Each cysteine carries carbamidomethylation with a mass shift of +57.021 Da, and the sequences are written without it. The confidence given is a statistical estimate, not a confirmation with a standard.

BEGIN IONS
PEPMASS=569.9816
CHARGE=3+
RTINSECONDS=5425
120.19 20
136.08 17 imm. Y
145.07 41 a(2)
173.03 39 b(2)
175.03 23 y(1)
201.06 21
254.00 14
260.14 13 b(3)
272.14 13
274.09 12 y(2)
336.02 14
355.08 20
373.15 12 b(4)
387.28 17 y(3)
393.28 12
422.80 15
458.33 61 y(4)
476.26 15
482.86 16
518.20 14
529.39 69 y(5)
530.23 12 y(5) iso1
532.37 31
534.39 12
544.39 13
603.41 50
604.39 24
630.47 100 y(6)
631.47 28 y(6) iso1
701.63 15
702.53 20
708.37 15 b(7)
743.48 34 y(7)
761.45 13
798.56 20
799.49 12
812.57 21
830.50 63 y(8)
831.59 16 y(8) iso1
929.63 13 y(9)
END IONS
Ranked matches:
1. TASLGYDAVSLTAALVR - 0.99
Theoretical neutral mass: 1706.9203 Da; Precursor mass error: +1.6 ppm; Explained intensity: 59%; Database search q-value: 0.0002; Observed mass: 1706.923 Da; Residues whose order the peaks leave open: T1-A2, G5-D7

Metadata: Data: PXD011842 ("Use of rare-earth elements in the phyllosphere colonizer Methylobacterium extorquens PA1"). Source organism: Methylorubrum extorquens PA1. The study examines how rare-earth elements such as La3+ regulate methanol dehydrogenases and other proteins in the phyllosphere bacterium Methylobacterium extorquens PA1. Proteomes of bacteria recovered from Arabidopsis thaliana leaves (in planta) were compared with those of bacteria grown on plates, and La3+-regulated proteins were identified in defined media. Conditions of this sample: strain: PA1; material: bacterial cells. Proteolytic enzyme: trypsin. The spectra come from Orbitrap Fusion, and fragmentation was by HCD. The fragment scans are low resolution (about ±0.5 m/z).